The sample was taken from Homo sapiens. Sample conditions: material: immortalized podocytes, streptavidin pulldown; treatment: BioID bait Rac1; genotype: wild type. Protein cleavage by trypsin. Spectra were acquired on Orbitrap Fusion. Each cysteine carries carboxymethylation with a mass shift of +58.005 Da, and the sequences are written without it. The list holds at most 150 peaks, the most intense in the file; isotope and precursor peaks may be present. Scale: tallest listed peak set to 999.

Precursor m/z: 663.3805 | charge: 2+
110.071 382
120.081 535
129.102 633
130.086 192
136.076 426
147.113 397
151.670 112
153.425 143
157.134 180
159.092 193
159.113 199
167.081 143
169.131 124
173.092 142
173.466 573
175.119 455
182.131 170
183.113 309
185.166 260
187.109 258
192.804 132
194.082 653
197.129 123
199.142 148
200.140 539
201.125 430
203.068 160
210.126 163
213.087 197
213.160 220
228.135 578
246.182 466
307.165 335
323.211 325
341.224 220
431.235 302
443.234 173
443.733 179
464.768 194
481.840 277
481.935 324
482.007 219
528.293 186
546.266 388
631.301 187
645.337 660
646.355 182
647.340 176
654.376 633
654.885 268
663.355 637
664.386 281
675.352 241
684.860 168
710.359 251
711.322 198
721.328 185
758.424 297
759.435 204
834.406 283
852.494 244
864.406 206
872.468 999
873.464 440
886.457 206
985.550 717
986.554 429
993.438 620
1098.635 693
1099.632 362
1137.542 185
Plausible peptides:
  QVIINLVDQAGR (99%)
Precursor mass error: +0.1 ppm; Share of listed intensity explained: 36%; Bond coverage: 8 of 11; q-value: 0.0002; Source protein: Phosphatidylinositide phosphatase SAC2 (INPP5F, Q9Y2H2); Protein positions: 372-383; Neutral mass: 1324.746 Da; Order not shown by the fragments: Q1-V2, Q9-G11
Peak labels: 175.12 -> y1; 200.14 -> a2; 210.13 -> b2-H2O; 228.14 -> b2; 323.21 -> b3-H2O; 341.22 -> b3; 431.24 -> y4; 546.27 -> y5; 645.34 -> y6; 654.38 -> p-H2O²⁺; 758.42 -> y7; 872.47 -> y8; 873.46 -> y8 isotope; 985.55 -> y9; 986.55 -> y9 isotope; 1098.64 -> y10; 1099.63 -> y10 isotope